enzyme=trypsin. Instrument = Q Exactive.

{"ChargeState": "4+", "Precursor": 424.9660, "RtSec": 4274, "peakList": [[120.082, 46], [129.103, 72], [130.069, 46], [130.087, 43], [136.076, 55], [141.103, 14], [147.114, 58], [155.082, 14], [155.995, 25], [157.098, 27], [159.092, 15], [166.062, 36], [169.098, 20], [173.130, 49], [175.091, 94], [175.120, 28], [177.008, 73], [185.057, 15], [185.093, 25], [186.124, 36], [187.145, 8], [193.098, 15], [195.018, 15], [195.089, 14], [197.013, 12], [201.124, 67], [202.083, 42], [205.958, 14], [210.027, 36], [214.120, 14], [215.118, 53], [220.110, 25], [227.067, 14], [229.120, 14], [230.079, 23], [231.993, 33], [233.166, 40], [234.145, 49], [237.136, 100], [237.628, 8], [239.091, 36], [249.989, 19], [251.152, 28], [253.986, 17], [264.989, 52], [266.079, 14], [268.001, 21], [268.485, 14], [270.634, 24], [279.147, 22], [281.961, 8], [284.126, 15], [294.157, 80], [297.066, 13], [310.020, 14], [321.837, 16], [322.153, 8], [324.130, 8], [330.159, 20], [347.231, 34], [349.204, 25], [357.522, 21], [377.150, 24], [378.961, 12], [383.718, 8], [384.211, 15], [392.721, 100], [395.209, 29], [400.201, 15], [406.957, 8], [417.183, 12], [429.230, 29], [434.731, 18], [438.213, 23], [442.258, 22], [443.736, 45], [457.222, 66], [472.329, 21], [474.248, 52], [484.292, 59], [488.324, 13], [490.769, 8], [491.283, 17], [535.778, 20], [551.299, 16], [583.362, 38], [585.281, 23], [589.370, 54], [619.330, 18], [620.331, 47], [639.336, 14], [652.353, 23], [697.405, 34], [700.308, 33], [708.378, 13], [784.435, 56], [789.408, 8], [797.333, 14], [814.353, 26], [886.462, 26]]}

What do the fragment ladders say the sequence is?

Neutral mass 1695.835 Da (precursor m/z 424.9660, 4+).

y ladder as read from the C-terminus, with water plus a proton (19.018) as the base:
y1 147.114: +128.096 = K
y2 234.145: +87.031 = S
y3 347.231: +113.086 = L/I
y4 484.292: +137.061 = H
y5 583.362: +99.070 = V
y6 697.405: +114.043 = N
y7 784.435: +87.030 = S
MH+ minus the last y ion: 912.41 = a stretch of undetermined residues

Stepping through the b ions from the N-terminus, beginning from a proton (1.007):
b2 237.136: +236.129 = a gap (could be H + V, in either order)
b3 294.157: +57.021 = G
b4 457.222: +163.065 = Y
b5 585.281: +128.059 = Q
b6 700.308: +115.027 = D
b7 814.353: +114.045 = N

Given the precursor mass, the b ion at 814.353 and the y ion at 784.435 break bonds that are 99.06 apart: V

Partial sequence: [236.129 Da]GYQDNVSNVHLSK. L stands for leucine or isoleucine, which have the same mass.

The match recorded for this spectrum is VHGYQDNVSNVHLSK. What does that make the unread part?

236.129 = VH (calculated 236.127)
Peptide mass: 1695.833 Da (calculated).

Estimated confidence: confident
Peak annotations: 129.103 is y_1-H2O, 130.087 is y_1-NH3, 136.076 is imm(Y), 147.114 is y_1, 220.110 is b_4-H2O++, 234.145 is y_2, 237.136 is b_2, 294.157 is b_3, 347.231 is y_3, 349.204 is y_6++, 383.718 is y_7-H2O++, 384.211 is y_7-NH3++, 392.721 is y_7++, 400.201 is y_14++++, 429.230 is a_4, 438.213 is internal-SNVH, 442.258 is y_8++, 457.222 is b_4, 484.292 is y_4, 490.769 is y_9-NH3++, 583.362 is y_5, 585.281 is b_5, 697.405 is y_6, 700.308 is b_6, 784.435 is y_7, 797.333 is b_7-NH3, 814.353 is b_7